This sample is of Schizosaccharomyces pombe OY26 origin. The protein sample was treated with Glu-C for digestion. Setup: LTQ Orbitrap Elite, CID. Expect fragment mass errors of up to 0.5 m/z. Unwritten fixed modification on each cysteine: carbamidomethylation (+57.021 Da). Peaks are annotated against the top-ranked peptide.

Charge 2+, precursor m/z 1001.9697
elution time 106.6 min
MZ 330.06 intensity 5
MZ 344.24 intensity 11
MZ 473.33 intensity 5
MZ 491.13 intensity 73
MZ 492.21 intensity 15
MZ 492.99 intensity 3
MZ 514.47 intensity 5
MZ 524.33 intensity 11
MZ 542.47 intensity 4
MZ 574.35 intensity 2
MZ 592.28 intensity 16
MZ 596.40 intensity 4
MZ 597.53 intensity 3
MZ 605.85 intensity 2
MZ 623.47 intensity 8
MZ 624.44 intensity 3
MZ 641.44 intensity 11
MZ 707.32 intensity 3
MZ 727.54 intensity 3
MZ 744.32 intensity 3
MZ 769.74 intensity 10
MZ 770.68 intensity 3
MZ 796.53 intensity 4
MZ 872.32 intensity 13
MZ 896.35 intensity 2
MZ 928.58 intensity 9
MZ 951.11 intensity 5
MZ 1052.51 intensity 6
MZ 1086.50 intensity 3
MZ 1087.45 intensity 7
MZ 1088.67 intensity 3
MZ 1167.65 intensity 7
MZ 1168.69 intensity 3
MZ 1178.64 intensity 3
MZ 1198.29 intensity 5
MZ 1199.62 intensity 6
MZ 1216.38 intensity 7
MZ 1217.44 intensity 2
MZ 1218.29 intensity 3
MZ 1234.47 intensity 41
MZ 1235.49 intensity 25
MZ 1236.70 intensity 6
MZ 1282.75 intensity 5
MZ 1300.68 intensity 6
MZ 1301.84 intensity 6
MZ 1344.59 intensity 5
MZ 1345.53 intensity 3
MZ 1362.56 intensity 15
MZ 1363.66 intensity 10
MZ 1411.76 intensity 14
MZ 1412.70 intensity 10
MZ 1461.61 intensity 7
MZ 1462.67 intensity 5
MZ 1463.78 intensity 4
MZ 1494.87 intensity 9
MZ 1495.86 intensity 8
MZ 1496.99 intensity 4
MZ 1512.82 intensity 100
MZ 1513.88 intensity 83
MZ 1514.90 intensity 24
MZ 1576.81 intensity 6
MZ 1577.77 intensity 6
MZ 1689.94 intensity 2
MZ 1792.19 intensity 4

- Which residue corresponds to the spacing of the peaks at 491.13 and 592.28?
  Observed difference: 101.15. Matching residue: threonine (T). Residue mass: 101.05.

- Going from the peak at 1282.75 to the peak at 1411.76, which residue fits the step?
  The interval measures 129.01 and matches glutamate (E), residue mass 129.04.

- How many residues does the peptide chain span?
  Residues: 17.

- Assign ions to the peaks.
  491.13 [y4], 592.28 [y5 +T], 1234.47 [y10], 1362.56 [y11 +K], 1461.61 [y12 +V], 1576.81 [y13 +D], 542.47 [b5], 641.44 [b6 +V], 1052.51 [b9 +KPW], 1167.65 [b10 +D], 1282.75 [b11 +D], 1411.76 [b12 +E], 1512.82 [b13 +T], 928.58 [b16++ +PMD], 473.33 [y4-H2O], 574.35 [y5-H2O], 1216.38 [y10-H2O], 1344.59 [y11-H2O], 524.33 [b5-H2O], 623.47 [b6-H2O], 1494.87 [b13-H2O], 514.47 [a5], 492.21 [y4 isotope], 624.44 [b6-H2O isotope], 1168.69 [b10 isotope], 1217.44 [y10-H2O isotope], 1235.49 [y10 isotope], 1363.66 [y11 isotope], 1412.70 [b12 isotope], 1462.67 [y12 isotope], 1495.86 [b13-H2O isotope], 1513.88 [b13 isotope], 1577.77 [y13 isotope]

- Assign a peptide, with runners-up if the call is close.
  LVTLDVKPWDDETPMDE (almost certain)

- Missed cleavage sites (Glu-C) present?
  Missed cleavages: 1; C-terminal to E12.

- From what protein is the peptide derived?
  Elongation factor 1-beta (tef5, O74173), residues 130 to 146.

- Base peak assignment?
  m/z 1512.82 = b13; the first 13 residues (LVTLDVKPWDDET), charge 1+.

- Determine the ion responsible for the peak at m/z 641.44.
  For m/z 641.44, the assignment is b6: the first 6 residues (LVTLDV), charge 1+.